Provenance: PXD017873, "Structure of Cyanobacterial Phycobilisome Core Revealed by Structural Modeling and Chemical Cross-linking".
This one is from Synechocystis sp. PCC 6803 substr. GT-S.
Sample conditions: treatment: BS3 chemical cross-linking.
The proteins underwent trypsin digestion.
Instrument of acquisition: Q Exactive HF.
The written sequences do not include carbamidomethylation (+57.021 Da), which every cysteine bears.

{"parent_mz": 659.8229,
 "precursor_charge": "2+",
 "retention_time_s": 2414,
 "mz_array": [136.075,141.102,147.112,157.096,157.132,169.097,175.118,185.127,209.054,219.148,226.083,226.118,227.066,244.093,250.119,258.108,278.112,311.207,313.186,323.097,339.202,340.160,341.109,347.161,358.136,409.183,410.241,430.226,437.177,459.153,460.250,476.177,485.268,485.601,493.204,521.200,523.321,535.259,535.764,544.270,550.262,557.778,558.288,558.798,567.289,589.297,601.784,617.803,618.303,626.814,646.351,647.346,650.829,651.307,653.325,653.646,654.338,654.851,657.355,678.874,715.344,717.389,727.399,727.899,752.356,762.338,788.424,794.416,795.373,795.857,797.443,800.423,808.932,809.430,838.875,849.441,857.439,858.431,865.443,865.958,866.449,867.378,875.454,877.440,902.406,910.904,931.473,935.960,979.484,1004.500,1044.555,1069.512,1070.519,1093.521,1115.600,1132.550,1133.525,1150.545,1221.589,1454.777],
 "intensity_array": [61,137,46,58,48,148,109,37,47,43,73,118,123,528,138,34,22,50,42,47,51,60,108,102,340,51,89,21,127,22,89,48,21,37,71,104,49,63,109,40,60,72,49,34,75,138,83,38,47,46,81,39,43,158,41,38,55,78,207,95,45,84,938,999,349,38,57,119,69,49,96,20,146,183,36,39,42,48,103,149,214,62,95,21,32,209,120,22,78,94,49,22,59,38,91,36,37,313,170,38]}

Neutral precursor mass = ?
1317.631 Da = 2 × (m/z − 1.00728).

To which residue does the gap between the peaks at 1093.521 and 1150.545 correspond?
Gap: 57.024 | Match: glycine (G) | Residue mass: 57.021

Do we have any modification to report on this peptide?
No, there is none to report.

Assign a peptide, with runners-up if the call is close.
PAGNNLYEIGDR (99%)

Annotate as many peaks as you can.
y1: 175.118
y3: 347.161
y4: 460.250
y5: 589.297
y6: 752.356
y7: 865.443
y8: 979.484
y9: 1093.521
y10: 1150.545
y11: 1221.589
b2: 169.097
b3: 226.118
b4: 340.160
b6: 567.289
y10-H2O: 1132.550
y10-NH3: 1133.525
b5-NH3: 437.177
b6-NH3: 550.262
a2: 141.102
p-NH3^2: 651.307
Imm-Y: 136.075